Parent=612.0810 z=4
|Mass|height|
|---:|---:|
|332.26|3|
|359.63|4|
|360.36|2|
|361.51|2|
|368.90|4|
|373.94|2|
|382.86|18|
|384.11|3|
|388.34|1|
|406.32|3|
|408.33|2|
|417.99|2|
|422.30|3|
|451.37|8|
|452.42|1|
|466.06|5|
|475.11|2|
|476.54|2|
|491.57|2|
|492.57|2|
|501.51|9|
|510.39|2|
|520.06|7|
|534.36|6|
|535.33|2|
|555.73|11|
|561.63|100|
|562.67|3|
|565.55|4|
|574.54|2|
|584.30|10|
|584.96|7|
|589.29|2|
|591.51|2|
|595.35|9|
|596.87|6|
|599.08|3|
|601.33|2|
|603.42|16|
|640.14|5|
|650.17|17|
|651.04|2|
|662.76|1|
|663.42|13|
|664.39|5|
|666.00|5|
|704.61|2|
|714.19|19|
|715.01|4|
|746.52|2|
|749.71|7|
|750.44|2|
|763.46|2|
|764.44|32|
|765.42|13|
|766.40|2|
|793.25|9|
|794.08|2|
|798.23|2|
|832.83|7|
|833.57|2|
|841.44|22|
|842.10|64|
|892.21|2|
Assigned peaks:
561.63 y12+++
764.44 b4+
841.44 y12++
714.19 y9++
382.86 b4++
650.17 y8++
765.42 b4+ M+1
663.42 b3+
584.30 y7++
793.25 y11++
595.35 y13+++
451.37 y1+
534.36 b2+
664.39 b3+ M+1
406.32 b1+
535.33 b2+ M+1
452.42 y1+ M+1
Peptide: (+304.21)-TQETPSAQMEGFLNRK(+304.21)
Confidence: 99%
Molecular formula: C93[13C]14H175N25[15N]4O33S; Calculated mass: 2444.2979 Da; Matched intensity: 56%; Bonds covered: 9 of 15; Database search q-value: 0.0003; From protein: Spectrin beta chain, non-erythrocytic 1 (SPTBN1, Q01082); Protein positions: 2192-2207; Taxon: Homo sapiens; Residues whose order the peaks leave open: S6-A7, E10-R15

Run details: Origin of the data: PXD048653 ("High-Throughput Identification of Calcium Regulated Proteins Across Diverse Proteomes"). The analysed material came from Homo sapiens. Sample details: strain: HEK293T; material: cell lysate, soluble fraction after heating; treatment: thermal gradient 42-62 °C (PISA); fraction: 3. Cleavage enzyme: trypsin. The instrument was Orbitrap Eclipse, and the fragmentation method was CID. MS2 resolution: low (0.5 m/z tolerance).